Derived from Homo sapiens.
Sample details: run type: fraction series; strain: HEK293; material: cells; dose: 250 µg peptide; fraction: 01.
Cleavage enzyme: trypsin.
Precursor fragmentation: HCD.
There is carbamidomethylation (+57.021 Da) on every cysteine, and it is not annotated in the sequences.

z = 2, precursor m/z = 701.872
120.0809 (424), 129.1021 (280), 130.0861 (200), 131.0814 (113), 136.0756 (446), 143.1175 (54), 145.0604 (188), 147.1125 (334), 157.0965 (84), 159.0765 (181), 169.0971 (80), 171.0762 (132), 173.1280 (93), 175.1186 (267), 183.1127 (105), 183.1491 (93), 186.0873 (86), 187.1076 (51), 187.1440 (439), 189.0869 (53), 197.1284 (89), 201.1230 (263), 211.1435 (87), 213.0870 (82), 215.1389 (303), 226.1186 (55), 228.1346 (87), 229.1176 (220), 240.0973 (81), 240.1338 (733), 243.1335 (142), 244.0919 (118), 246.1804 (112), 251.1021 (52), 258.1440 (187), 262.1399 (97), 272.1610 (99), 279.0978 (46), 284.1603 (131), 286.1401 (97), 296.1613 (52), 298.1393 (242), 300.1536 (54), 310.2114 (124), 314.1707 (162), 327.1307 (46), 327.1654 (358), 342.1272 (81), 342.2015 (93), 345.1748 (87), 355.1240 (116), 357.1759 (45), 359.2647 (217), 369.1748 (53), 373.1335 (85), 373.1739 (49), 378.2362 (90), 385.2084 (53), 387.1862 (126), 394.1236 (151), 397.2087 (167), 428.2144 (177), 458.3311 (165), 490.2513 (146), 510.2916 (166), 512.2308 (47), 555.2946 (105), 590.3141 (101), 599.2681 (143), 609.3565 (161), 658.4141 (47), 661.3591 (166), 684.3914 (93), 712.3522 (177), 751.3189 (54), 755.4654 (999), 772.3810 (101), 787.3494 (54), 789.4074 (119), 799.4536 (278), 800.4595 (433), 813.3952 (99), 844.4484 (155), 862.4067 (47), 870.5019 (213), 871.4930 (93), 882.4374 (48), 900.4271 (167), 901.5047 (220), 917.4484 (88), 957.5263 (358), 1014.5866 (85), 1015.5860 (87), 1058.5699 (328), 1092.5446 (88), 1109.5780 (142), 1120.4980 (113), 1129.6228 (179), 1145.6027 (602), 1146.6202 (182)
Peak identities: y(1) +K (147.1125), y(2) +V (246.1804), y(3) +L (359.2647), y(4) +V (458.3311), y(6) +AE (658.4141), y(7) +P (755.4654), y(7) 2+ (378.2362), y(9) +SD (957.5263), y(10) +T (1058.5699), y(11) +S (1145.6027), b(1) +[Carbamyl]-T (145.0604), b(2) +I (258.1440), b(3) +S (345.1748), y(1)-H2O (129.1021), y(1)-NH3 (130.0861), b(2)-H2O (240.1338), b(3)-H2O (327.1654), b(4)-H2O (428.2144), int PAE (298.1393), int AEV (300.1536), int EVL (342.2015), int PAEV (397.2087), int PAEVL (510.2916), int PAEVLV (609.3565)
Candidates, best first:
- [Carbamyl]-TISTSDPAEVLVK (99%)
Modifications: carbamylation on the N-terminus | Formula: C60H103N15O23 | Species: Homo sapiens | Neutral mass: 1401.729 Da | Order taken from the database: S5-D6, A8-E9